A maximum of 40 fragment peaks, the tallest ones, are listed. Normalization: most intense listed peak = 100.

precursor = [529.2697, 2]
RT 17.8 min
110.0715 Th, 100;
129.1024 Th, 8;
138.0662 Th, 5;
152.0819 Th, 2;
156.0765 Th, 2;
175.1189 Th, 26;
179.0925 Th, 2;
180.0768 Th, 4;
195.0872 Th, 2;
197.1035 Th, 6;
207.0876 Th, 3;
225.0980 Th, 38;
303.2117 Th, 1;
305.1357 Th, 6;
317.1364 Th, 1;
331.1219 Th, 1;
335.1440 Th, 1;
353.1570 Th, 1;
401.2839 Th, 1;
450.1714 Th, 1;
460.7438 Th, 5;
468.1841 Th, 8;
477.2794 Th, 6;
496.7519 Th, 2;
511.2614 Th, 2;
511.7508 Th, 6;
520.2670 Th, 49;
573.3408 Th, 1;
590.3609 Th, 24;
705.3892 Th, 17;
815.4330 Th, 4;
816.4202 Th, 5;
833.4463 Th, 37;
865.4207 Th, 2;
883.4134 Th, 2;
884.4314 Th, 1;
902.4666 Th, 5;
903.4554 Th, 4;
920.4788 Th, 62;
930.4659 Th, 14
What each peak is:
175.12 y1 +R
303.21 y2 +K
477.28 y4 +SS
590.36 y5 +L
705.39 y6 +D
833.45 y7 +Q
920.48 y8 +S
460.74 y8 2+
225.10 b2 +HS
353.16 b3 +Q
468.18 b4 +D
573.34 y5-NH3
815.43 y7-H2O
816.42 y7-NH3
902.47 y8-H2O
903.46 y8-NH3
207.09 b2-H2O
335.14 b3-H2O
450.17 b4-H2O
865.42 b8-H2O
197.10 a2
520.27 precursor-H2O 2+
331.12 int. SQD
110.07 imm. H
ID: HSQDLSSKR (confident)
PTMs: none
Chemical formula: C42H72N16O16
Precursor error: -6.0 ppm
Source protein: E3 ubiquitin-protein ligase RNF213 (RNF213, Q63HN8)
Position in protein: 1182-1190
Observed mass: 1056.525 Da
Order taken from the database: none

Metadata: The origin of the sample is Homo sapiens. Sample details: material: cell line; strain: PEO4. Enzyme: trypsin. Precursors were fragmented using HCD.